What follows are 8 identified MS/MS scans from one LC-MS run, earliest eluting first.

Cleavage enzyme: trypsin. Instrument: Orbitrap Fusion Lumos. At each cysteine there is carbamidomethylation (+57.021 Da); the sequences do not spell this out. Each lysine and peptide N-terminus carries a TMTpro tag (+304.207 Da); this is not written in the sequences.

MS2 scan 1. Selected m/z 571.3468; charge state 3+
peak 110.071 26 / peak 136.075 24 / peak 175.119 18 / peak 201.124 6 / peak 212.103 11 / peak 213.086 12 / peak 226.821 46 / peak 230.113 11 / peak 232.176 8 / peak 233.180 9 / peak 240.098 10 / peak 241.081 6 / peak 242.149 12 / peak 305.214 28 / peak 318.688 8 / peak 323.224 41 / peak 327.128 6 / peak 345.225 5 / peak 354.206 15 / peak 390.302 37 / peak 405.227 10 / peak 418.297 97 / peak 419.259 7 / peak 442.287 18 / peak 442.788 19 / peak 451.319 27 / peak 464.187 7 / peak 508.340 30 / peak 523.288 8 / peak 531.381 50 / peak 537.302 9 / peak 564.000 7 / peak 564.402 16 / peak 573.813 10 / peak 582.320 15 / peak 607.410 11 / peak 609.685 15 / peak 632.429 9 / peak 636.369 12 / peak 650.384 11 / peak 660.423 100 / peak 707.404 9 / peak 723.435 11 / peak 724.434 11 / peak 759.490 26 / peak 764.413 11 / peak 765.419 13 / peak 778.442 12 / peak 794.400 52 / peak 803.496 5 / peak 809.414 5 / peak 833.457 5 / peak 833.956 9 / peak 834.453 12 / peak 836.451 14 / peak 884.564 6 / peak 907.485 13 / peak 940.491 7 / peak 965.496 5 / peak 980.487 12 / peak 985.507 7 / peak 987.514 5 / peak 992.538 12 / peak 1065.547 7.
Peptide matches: {"AM[+15.9949]LAEVGLVGK": "high, 90%"}
Mods: oxidation on M2 | Bonds covered: 8 of 10 | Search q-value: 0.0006 | Observed mass: 1711.019 Da
What each peak is:
508.340 → y(2)
305.214 → cleaved tag
451.319 → y(1)
836.451 → b(5)
992.538 → b(7)
636.369 → b(3)
607.410 → y(3)
707.404 → b(4)
523.288 → b(2)

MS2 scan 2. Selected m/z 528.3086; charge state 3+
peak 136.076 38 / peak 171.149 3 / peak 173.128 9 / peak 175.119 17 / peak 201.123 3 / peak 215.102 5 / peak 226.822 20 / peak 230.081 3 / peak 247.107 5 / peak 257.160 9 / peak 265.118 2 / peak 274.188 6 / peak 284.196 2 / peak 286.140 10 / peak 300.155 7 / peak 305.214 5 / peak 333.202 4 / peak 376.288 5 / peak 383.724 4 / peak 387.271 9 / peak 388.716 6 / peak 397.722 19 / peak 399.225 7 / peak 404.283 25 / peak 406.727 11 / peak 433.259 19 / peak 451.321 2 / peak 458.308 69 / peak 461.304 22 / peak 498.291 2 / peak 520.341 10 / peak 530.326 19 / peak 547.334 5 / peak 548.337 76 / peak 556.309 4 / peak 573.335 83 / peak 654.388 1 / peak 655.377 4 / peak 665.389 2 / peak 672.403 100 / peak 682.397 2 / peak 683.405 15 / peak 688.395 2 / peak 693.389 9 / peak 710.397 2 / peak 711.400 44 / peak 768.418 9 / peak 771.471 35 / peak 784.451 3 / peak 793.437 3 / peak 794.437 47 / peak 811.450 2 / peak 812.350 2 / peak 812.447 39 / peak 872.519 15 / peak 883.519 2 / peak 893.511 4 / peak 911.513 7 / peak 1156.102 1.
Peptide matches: {"VGSYTVVDALVR": "very high, 99%"}
Mods: only the fixed ones | Bonds covered: 11 of 11 | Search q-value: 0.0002 | Observed mass: 1581.904 Da
What each peak is:
672.403 → y(6)
573.335 → y(5)
548.337 → b(3)
458.308 → y(4)
794.437 → b(5)-H2O
711.400 → b(4)
812.447 → b(5)
136.076 → immonium Y
771.471 → y(7)
404.283 → b(1)
461.304 → b(2)
530.326 → b(3)-H2O
175.119 → y(1)
872.519 → y(8)
683.405 → a(4)
520.341 → a(3)
286.140 → internal VDA
693.389 → b(4)-H2O
387.271 → y(3)
173.128 → internal TV-CO
257.160 → y(2)-NH3
300.155 → internal DAL
911.513 → b(6)
399.225 → internal VDAL
274.188 → y(2)
305.214 → cleaved tag
376.288 → a(1)
247.107 → internal YT-H2O
215.102 → internal VD
893.511 → b(6)-H2O
655.377 → y(6)-NH3
556.309 → y(5)-NH3
201.123 → internal TV
784.451 → a(5)
883.519 → a(6)
284.196 → internal ALV
265.118 → internal YT
654.388 → y(6)-H2O

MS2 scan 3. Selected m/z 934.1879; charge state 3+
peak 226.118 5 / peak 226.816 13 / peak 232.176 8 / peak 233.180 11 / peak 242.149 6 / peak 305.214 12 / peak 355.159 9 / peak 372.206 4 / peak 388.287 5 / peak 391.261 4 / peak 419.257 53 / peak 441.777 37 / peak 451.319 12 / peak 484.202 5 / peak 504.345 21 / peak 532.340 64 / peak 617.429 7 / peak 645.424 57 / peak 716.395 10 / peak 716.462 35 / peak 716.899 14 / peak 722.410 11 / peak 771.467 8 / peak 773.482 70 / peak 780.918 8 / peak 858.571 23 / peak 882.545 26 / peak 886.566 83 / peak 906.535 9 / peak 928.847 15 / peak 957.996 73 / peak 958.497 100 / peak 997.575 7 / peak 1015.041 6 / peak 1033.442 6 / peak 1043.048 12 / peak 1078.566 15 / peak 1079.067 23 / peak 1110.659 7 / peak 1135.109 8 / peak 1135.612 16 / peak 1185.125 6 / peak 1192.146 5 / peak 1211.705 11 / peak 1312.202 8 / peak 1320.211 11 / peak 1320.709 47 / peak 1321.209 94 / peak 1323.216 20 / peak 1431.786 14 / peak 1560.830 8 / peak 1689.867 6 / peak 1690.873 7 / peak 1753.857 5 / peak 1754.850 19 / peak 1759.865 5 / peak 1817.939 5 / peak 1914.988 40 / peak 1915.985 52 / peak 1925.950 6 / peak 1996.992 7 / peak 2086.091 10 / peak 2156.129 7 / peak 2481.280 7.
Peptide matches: {"NIIAGLPGAEEGYTLDQFRK": "very high, 99%"}
Mods: only the fixed ones | Bonds covered: 15 of 19 | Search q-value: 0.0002 | Observed mass: 2799.542 Da
What each peak is:
958.497 → y(14)²⁺+i
886.566 → b(6)
957.996 → y(14)²⁺
773.482 → b(5)
532.340 → b(2)
645.424 → b(3)
419.257 → b(1)
1915.985 → y(14)+i
1914.988 → y(14)
441.777 → y(4)²⁺
716.462 → b(4)
882.545 → y(4)
1079.067 → y(17)²⁺+i
858.571 → a(6)
504.345 → a(2)
1135.612 → y(18)²⁺+i
1078.566 → y(17)²⁺
1431.786 → y(9)
716.899 → y(9)²⁺+i
1043.048 → y(16)²⁺
451.319 → y(1)
305.214 → cleaved tag
1211.705 → y(7)
716.395 → y(9)²⁺
355.159 → internal PGAE
780.918 → y(10)²⁺
1560.830 → y(10)
1135.109 → y(18)²⁺
617.429 → a(3)
997.575 → y(5)
2156.129 → y(17)
1690.873 → y(11)+i
1110.659 → y(6)
242.149 → internal IAG
1689.867 → y(11)
226.118 → internal PGA
1817.939 → y(13)
484.202 → internal PGAEE
391.261 → a(1)

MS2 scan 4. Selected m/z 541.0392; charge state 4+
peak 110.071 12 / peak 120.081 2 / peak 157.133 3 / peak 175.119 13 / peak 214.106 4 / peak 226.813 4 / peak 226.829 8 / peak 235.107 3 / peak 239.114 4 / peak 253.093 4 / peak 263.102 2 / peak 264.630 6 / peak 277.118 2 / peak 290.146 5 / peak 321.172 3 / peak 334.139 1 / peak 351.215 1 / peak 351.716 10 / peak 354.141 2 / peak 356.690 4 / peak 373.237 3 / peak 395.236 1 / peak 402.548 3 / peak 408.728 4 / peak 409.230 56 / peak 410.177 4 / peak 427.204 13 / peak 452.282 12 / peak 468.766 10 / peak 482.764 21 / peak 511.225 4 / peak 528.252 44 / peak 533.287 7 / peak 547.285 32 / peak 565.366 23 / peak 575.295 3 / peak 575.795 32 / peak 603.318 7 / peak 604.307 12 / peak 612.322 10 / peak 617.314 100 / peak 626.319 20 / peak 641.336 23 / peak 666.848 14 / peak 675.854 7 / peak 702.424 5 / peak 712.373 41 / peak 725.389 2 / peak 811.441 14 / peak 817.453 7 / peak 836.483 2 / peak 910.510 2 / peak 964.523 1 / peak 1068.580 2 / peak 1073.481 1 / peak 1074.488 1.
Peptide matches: {"FLHDFEGTVVAITHDR": "very high, 99%"}
Mods: only the fixed ones | Bonds covered: 15 of 15 | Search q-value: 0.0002 | Observed mass: 2160.128 Da
What each peak is:
617.314 → b(8)-H2O²⁺
409.230 → b(4)²⁺
528.252 → y(4)
712.373 → y(6)
575.795 → b(7)²⁺
547.285 → b(6)²⁺
565.366 → b(2)
641.336 → y(5)
482.764 → b(5)²⁺
626.319 → b(8)²⁺
666.848 → b(9)-H2O²⁺
811.441 → y(7)
427.204 → y(3)
175.119 → y(1)
452.282 → b(1)
110.071 → immonium H
351.716 → b(3)²⁺
675.854 → b(9)²⁺
817.453 → b(4)
264.630 → y(4)²⁺
702.424 → b(3)
290.146 → y(2)
410.177 → y(3)-NH3
253.093 → internal HD
214.106 → y(3)²⁺
356.690 → y(6)²⁺
239.114 → internal TH
511.225 → y(4)-NH3
321.172 → y(5)²⁺
235.107 → internal DF-CO
354.141 → internal THD
1068.580 → y(10)
120.081 → immonium F
277.118 → internal FE
263.102 → internal DF
910.510 → y(8)
725.389 → b(10)²⁺
964.523 → b(5)
334.139 → internal FEG

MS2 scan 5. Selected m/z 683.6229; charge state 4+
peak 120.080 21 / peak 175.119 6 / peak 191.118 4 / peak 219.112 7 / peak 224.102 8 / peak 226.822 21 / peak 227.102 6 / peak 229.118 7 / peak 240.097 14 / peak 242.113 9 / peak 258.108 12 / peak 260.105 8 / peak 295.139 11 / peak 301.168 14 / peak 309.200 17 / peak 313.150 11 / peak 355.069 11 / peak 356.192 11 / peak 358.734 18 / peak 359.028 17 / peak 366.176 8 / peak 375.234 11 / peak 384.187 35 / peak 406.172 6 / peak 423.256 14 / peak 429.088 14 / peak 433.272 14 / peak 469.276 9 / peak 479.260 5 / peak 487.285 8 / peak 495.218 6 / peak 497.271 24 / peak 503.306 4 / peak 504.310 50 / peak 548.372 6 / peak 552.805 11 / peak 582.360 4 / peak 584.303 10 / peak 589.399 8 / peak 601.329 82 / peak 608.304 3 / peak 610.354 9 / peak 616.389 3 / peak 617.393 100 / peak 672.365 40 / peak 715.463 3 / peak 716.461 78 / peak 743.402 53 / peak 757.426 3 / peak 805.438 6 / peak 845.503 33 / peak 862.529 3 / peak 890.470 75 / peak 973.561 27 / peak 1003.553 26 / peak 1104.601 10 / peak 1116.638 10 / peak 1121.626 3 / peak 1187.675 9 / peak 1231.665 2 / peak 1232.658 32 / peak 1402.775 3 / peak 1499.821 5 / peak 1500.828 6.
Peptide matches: {"QALVEQMQPGSAALIFAAPEVTR": "very high, 99%"}
Mods: only the fixed ones | Bonds covered: 18 of 22 | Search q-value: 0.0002 | Observed mass: 2730.462 Da
What each peak is:
617.393 → b(3)
601.329 → y(5)
716.461 → b(4)
890.470 → y(8)
743.402 → y(7)
504.310 → b(2)
672.365 → y(6)
384.187 → internal PGSAA
845.503 → b(5)
1232.658 → b(8)
973.561 → b(6)
1003.553 → y(9)
497.271 → internal PGSAAL
120.080 → immonium F
240.097 → internal EQ-H2O
433.272 → b(1)
301.168 → y(5)²⁺
258.108 → internal EQ
313.150 → internal PGSA
375.234 → y(3)
584.303 → y(5)-NH3
1116.638 → y(10)
1104.601 → b(7)
1187.675 → y(11)
242.113 → internal PGS
487.285 → b(2)-NH3
260.105 → internal QM
589.399 → a(3)
224.102 → internal PGS-H2O
219.112 → internal FA
229.118 → internal VE
805.438 → y(16)-H2O²⁺
227.102 → internal PE
175.119 → y(1)
1500.828 → y(15)+i
1499.821 → y(15)
191.118 → internal FA-CO
1402.775 → y(14)

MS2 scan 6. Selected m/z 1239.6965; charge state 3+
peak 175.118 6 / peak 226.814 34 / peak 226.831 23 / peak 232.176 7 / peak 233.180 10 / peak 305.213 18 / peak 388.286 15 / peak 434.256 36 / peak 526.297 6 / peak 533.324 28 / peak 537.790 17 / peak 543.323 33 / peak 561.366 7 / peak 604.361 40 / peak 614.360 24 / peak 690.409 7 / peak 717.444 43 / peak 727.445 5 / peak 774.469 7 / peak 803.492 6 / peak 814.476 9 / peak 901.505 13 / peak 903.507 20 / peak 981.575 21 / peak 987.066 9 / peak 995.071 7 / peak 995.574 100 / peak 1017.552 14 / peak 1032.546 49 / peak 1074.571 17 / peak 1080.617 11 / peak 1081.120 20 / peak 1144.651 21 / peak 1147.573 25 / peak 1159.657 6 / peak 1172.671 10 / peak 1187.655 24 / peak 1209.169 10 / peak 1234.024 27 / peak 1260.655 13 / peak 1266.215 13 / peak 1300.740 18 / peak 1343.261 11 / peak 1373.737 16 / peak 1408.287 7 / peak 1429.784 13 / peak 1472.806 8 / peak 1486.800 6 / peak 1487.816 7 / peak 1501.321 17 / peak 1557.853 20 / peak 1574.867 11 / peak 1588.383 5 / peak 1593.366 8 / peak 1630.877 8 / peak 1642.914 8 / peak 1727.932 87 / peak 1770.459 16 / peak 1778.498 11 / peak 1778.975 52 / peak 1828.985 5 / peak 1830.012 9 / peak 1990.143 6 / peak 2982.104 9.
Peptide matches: {"EVALGENGIIEGAKPGTVLIDMSSIAPLASR": "very high, 99%"}
Mods: only the fixed ones | Bonds covered: 26 of 30 | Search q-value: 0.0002 | Observed mass: 3716.068 Da
What each peak is:
995.574 → b(14)²⁺
1727.932 → y(17)
1032.546 → y(10)
717.444 → b(4)
604.361 → b(3)
434.256 → b(1)
543.323 → y(5)
533.324 → b(2)
1234.024 → prec-NH3³⁺
1147.573 → y(11)
1187.655 → b(9)
614.360 → y(6)
1144.651 → y(20)²⁺
1557.853 → b(13)
1081.120 → y(18)²⁺+i
903.507 → b(6)
1300.740 → b(10)
305.213 → cleaved tag
1074.571 → b(8)
1373.737 → y(13)
1017.552 → b(7)
901.505 → y(9)
1429.784 → b(11)
1260.655 → y(12)
1343.261 → b(21)²⁺
1080.617 → y(18)²⁺
1172.671 → b(18)²⁺
1209.169 → y(21)²⁺
987.066 → b(14)-NH3²⁺
814.476 → y(8)
1472.806 → y(14)
1630.877 → y(16)
690.409 → internal EGAK
774.469 → b(5)
561.366 → internal GAK
1487.816 → b(12)+i
526.297 → y(5)-NH3
175.118 → y(1)
1159.657 → a(9)
1486.800 → b(12)
1990.143 → b(14)
727.445 → y(7)

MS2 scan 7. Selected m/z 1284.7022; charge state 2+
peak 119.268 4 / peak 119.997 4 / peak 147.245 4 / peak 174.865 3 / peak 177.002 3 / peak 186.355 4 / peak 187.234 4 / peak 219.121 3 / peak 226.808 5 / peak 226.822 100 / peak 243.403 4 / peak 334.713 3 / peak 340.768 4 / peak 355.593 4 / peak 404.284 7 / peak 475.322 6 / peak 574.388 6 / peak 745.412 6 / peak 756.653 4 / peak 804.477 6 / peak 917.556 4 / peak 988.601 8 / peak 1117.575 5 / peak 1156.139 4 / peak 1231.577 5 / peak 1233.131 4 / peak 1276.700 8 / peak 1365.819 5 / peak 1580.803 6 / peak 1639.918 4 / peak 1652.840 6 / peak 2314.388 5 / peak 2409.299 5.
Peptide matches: {"VAVTELAHIVDETLAANNLDR": "high, 90%"}
Mods: only the fixed ones | Bonds covered: 7 of 20 | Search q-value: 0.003 | Observed mass: 2567.390 Da
What each peak is:
988.601 → b(7)
404.284 → b(1)
574.388 → b(3)
804.477 → b(5)
475.322 → b(2)
1580.803 → y(14)
1231.577 → y(11)
917.556 → b(6)

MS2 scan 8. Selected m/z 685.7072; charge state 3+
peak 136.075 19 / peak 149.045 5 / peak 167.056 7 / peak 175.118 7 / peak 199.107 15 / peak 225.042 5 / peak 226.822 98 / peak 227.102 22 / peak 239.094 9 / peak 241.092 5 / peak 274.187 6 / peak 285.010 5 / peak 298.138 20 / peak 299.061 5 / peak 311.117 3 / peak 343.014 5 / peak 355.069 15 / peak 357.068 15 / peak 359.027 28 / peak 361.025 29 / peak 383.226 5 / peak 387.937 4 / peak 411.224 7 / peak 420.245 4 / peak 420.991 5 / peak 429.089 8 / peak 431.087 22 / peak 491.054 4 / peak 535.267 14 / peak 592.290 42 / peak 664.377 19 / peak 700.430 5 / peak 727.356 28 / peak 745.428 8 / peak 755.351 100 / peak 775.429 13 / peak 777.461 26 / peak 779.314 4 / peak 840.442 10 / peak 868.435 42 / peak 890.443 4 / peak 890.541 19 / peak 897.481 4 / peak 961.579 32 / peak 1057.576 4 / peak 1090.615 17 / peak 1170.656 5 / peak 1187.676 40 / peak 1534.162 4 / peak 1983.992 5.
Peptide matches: {"DDGYLPEALLNYLVR": "very high, 99%"}
Mods: only the fixed ones | Bonds covered: 12 of 14 | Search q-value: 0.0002 | Observed mass: 2054.100 Da
What each peak is:
755.351 → b(4)
592.290 → b(3)
868.435 → b(5)
1187.676 → y(10)
961.579 → y(8)
727.356 → a(4)
777.461 → y(6)
227.102 → internal PE
298.138 → internal PEA
890.541 → y(7)
664.377 → y(5)
136.075 → immonium Y
1090.615 → y(9)
199.107 → internal PE-CO
535.267 → b(2)
840.442 → a(5)
411.224 → internal LPEA
175.118 → y(1)
274.187 → y(2)
1170.656 → y(10)-NH3
420.245 → b(1)